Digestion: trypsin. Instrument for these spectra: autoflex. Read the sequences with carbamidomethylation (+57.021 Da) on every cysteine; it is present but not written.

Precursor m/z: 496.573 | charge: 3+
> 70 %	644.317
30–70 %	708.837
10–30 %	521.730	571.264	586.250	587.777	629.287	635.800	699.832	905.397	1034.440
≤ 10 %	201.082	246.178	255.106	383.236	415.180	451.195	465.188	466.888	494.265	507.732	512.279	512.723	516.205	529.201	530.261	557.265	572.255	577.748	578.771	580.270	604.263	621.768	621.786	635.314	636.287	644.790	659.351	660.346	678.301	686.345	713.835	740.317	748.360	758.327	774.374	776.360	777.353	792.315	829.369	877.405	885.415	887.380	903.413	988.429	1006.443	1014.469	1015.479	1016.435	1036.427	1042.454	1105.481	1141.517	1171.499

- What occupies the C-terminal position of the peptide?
  Residue: lysine (K).

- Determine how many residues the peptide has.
  12 amino acid residues.

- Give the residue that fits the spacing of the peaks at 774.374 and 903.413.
  Between the peaks lies a gap of 129.039, matching glutamate (E), for which the residue mass is 129.043.

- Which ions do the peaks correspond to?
  201.082 -> b2, 246.178 -> y2, 383.236 -> y3, 415.180 -> b7 2+, 494.265 -> y4-H2O, 512.279 -> y4, 516.205 -> int(DRED), 529.201 -> int(DFEH), 530.261 -> y8 2+, 578.771 -> y9-H2O 2+, 587.777 -> y9 2+, 621.768 -> b10 2+, 635.314 -> y10-H2O 2+, 635.800 -> y10-NH3 2+, 644.317 -> y10 2+, 659.351 -> y5, 699.832 -> y11-H2O 2+, 708.837 -> y11 2+, 774.374 -> y6, 829.369 -> b7, 885.415 -> y7-H2O, 903.413 -> y7, 1105.481 -> b9

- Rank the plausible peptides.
  AELDREDFEHVK
How sure: 99%
Close rivals: none in contention

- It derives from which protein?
  Cadherin-1 (CDH1, P12830), residues 546 to 557.

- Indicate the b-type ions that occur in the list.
  b2, b7, b9 and b10.